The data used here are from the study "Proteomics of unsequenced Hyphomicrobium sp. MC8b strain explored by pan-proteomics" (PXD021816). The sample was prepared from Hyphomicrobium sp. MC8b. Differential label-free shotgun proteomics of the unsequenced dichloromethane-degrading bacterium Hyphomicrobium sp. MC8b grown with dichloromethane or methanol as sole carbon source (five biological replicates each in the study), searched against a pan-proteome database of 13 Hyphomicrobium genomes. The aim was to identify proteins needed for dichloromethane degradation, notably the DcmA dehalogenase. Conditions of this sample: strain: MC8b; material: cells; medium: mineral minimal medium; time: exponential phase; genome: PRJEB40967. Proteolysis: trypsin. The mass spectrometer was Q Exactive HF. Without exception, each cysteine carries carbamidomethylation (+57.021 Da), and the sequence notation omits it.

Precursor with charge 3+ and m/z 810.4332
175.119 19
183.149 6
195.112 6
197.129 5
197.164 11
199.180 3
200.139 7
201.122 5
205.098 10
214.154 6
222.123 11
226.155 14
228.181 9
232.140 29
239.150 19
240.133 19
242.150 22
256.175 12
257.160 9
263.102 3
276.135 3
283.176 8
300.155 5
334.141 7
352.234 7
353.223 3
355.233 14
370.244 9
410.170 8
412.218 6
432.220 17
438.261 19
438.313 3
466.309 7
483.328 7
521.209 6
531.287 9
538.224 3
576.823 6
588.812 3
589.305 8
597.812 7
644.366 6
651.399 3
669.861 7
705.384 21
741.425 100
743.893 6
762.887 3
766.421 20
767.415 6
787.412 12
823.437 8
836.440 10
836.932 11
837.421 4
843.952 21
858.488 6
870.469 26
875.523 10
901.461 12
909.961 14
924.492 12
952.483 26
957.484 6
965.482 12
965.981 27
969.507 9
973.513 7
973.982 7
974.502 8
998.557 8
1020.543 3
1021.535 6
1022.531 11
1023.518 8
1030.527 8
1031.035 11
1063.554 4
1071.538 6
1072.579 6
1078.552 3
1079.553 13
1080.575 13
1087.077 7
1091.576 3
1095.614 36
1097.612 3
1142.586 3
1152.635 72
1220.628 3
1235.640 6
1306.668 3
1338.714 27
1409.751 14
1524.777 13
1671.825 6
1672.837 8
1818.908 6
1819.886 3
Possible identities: no peptide assigned
Observed mass: 2428.278 Da